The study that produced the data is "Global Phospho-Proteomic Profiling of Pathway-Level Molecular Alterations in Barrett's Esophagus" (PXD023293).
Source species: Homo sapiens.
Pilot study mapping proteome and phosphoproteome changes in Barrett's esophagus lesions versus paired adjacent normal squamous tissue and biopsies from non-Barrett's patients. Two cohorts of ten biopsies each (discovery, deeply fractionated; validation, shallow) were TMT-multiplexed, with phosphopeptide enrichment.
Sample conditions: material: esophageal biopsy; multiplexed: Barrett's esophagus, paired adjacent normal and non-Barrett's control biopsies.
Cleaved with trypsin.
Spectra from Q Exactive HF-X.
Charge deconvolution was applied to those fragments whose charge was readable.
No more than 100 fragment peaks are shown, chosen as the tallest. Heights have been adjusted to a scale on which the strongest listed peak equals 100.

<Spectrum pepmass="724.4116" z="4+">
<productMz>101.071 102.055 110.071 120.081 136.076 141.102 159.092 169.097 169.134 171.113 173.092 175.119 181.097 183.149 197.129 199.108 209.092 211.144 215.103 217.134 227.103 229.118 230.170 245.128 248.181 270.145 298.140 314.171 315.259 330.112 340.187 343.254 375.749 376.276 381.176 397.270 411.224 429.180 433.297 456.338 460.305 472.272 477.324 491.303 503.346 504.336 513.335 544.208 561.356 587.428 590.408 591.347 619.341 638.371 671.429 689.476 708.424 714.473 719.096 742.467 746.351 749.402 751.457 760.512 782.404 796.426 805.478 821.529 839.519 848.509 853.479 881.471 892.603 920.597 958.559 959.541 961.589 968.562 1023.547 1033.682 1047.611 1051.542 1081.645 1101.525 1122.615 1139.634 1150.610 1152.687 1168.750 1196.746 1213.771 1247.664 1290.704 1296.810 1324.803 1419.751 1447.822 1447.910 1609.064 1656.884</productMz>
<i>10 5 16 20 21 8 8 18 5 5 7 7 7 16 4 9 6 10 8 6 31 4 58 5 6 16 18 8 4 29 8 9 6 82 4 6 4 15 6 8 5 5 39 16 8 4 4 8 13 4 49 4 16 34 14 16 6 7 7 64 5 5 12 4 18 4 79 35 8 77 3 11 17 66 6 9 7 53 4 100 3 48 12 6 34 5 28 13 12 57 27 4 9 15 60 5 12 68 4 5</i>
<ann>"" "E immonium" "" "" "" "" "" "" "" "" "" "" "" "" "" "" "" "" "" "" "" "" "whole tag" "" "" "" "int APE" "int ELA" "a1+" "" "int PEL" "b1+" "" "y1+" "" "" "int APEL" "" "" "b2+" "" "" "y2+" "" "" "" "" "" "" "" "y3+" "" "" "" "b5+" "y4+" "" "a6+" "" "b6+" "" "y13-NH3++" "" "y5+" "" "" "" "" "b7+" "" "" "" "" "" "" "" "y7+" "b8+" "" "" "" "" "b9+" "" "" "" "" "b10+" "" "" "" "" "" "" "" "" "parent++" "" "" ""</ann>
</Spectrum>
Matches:
* [+229.1629]-IITGGAPELAVEGNGPVESNAVLTK[+229.1629]	0.99
Mods: a TMT 6/10/11-plex tag on the N-terminus and a TMT 6/10/11-plex tag on K25
Monoisotopic mass: 2893.6166 Da
Backbone bonds with an ion: 14 of 24
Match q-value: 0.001
Order not shown by the fragments: T3-G5, V11-E18, S19-N20